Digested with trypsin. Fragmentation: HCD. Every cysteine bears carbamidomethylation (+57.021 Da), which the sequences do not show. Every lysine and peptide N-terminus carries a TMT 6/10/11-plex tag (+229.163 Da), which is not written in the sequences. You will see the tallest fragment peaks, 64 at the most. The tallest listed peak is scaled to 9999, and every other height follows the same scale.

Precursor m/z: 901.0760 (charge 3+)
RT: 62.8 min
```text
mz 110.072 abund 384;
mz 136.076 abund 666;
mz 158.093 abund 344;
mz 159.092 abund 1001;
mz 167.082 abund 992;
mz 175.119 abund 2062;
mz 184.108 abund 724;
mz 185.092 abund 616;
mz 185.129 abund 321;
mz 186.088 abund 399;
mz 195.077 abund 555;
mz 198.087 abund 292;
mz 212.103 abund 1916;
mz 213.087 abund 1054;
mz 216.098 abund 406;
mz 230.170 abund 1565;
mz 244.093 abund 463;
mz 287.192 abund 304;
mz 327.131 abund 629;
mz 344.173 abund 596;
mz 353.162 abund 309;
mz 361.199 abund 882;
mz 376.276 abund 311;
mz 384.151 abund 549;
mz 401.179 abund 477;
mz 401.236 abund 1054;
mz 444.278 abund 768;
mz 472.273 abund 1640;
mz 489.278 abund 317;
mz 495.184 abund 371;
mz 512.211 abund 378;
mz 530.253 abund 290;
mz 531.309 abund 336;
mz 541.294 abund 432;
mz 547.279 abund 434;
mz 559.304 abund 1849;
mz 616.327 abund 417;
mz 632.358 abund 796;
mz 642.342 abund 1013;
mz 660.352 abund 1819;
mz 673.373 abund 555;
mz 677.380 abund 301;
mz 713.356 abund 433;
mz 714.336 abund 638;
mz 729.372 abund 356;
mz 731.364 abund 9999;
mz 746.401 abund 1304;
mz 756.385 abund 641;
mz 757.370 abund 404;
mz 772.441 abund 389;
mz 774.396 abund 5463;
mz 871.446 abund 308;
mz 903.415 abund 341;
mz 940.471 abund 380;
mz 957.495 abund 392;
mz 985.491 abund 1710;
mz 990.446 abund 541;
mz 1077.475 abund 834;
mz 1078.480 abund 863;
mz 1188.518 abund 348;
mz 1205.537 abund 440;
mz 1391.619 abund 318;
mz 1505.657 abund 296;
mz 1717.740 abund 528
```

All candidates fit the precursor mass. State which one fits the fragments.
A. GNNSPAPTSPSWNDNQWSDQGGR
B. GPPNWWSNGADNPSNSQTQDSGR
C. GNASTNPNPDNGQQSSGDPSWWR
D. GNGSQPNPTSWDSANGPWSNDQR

C fits best. The matched b and y ions number 3 for A, 2 for B, 16 for C and 3 for D.

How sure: high
What each peak is:
y5	731.364
b6	774.396
y1	175.119
int. NP	212.103
b4	559.304
b5	660.352
b8	985.491
b3	472.273
intact tag	230.170
a6	746.401
int. PD	213.087
b2	401.236
b5-18	642.342
immonium W	159.092
int. PS-18	167.082
y2	361.199
y9 13C	1078.480
y9	1077.475
a5	632.358
a3	444.278
int. NP-28	184.108
b6-18	756.385
y5-17	714.336
int. NPD	327.131
int. PS	185.092
y2-17	344.173
int. PDNG	384.151
y8	990.446
int. GQQS	401.179
y10	1205.537
y3	547.279
y5-18	713.356
b4-18	541.294
int. TN	216.098
b6-17	757.370
int. NA	186.088
a8	957.495
int. PDNGQ	512.211
y10-17	1188.518
y1-17	158.093
y7	903.415
a4	531.309
b7	871.446
b1	287.192
int. TN-18	198.087
y3-17	530.253